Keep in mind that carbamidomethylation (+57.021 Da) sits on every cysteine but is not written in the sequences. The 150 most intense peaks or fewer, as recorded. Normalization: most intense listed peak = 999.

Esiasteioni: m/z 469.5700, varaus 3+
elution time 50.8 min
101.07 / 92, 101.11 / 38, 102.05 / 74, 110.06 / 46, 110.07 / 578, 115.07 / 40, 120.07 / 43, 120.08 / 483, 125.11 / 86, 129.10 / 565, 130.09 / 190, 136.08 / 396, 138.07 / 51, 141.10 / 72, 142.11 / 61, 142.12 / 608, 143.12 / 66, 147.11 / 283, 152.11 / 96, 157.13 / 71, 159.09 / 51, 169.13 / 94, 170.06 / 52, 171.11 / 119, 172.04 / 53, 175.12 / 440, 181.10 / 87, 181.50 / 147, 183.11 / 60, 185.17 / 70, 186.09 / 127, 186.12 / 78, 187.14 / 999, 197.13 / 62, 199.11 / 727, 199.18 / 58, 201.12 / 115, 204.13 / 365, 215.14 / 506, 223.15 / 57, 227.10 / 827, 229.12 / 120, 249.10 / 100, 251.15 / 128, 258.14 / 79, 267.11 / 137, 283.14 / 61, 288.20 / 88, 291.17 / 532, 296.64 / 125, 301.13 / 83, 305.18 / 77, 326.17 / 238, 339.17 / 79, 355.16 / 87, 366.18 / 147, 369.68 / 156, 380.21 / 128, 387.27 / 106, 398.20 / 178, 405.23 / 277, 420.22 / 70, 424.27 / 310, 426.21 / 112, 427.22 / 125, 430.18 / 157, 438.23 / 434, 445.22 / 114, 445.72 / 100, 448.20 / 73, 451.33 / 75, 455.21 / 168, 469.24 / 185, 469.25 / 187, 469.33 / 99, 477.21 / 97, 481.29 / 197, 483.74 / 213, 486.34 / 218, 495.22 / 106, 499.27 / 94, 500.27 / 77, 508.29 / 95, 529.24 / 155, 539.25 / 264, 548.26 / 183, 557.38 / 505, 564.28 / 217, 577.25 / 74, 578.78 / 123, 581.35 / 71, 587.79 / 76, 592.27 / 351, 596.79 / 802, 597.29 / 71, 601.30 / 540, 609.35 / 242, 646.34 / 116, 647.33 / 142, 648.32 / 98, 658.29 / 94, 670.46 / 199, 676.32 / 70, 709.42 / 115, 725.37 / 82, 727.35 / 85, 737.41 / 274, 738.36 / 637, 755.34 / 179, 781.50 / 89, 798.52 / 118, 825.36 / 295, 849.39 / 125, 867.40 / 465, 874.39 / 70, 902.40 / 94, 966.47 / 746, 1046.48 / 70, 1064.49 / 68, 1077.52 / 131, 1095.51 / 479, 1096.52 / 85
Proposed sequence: ITPEVEHYFSGK
Probability correct: 0.99
Lower-ranked matches: -
Modifications: none
Precursor mass error: +0.3 ppm
Protein's organism: Toxoplasma gondii
Neutral mass: 1405.688 Da
Residues whose order the peaks leave open: I1-T2
Annotated peaks: 101.11 = immonium K; 102.05 = immonium E; 110.07 = immonium H; 120.08 = immonium F; 129.10 = y1-H2O; 130.09 = y1-NH3; 136.08 = immonium Y; 147.11 = y1; 171.11 = int TP-CO; 181.10 = int TP-H2O; 186.12 = y2-H2O; 187.14 = a2; 197.13 = b2-H2O; 199.11 = int TP; 201.12 = int EV-CO; 204.13 = y2; 215.14 = b2; 227.10 = int PE; 229.12 = int EV; 249.10 = int EH-H2O; 267.11 = int EH; 291.17 = y3; 301.13 = int HY; 326.17 = int PEV; 366.18 = int VEH; 369.68 = y6²⁺; 398.20 = y10³⁺; 427.22 = int TPEV; 438.23 = y4; 448.20 = int HYF; 455.21 = int PEVE; 483.74 = y8²⁺; 495.22 = int EVEH; 529.24 = int VEHY; 539.25 = y9-H2O²⁺; 548.26 = y9²⁺; 587.79 = y10-H2O²⁺; 592.27 = int PEVEH; 596.79 = y10²⁺; 597.29 = y10²⁺ iso1; 601.30 = y5; 738.36 = y6; 755.34 = int PEVEHY; 849.39 = y7-H2O; 867.40 = y7; 966.47 = y8; 1095.51 = y9; 1096.52 = y9 iso1

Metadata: Sample origin: Toxoplasma gondii ME49. Sample conditions: strain: ME49; extract: in-gel tryptic digest. Digest: trypsin. Instrument: Orbitrap Eclipse.